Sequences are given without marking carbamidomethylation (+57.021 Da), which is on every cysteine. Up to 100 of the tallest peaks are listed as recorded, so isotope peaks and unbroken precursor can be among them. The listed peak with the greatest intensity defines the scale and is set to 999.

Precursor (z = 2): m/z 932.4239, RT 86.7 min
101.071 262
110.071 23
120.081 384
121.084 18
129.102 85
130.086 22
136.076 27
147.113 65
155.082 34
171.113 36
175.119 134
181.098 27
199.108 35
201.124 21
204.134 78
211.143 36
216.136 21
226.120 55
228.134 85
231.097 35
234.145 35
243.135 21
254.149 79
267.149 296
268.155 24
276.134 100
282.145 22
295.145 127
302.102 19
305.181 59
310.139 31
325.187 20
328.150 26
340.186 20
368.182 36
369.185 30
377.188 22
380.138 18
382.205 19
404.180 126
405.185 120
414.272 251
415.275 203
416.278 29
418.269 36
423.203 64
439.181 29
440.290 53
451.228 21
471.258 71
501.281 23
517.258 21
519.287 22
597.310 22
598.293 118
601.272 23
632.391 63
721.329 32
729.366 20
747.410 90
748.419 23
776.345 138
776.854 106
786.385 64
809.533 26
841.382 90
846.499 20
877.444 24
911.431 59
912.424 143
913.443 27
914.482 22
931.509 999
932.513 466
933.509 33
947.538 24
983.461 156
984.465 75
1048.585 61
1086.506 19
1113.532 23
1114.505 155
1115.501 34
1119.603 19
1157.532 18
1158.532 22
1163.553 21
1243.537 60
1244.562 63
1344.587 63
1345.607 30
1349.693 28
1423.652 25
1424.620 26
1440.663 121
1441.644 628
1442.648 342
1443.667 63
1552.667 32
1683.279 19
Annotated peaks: 101.071 (immonium Q), 120.081 (immonium F), 121.084 (immonium F iso1), 171.113 (PT-CO internal), 175.119 (y1), 181.098 (PT-H2O internal), 199.108 (PT internal), 226.120 (QP internal), 231.097 (TE internal), 267.149 (a2), 268.155 (a2 iso1), 276.134 (FQ internal), 295.145 (b2), 310.139 (PTE-H2O internal), 328.150 (PTE internal), 423.203 (b3), 451.228 (y3), 598.293 (y4), 721.329 (y12²⁺), 776.345 (y13-H2O²⁺), 841.382 (y6), 912.424 (y7), 983.461 (y8), 984.465 (y8 iso1), 1114.505 (y9), 1115.501 (y9 iso1), 1243.537 (y10), 1344.587 (y11), 1423.652 (y12-H2O), 1424.620 (y12-NH3), 1441.644 (y12), 1442.648 (y12 iso1), 1552.667 (y13-NH3)
Potential peptides:
#1 FFQPTEMAAQDFFQ(deam)R	98%
Calculated mass: 1862.8298 Da
Mass error: +1.9 ppm
Share of listed intensity explained: 46%
From protein: AP-2 complex subunit alpha-1 (AP2A1, O95782)
Organism: Homo sapiens
Observed mass: 1862.833 Da

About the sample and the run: Organism of origin: Homo sapiens. Experimental condition: material: liver tissue; method: LC-MS/MS, Q Exactive HF. Enzymatic digestion was performed using trypsin. Which fragmentation method? HCD.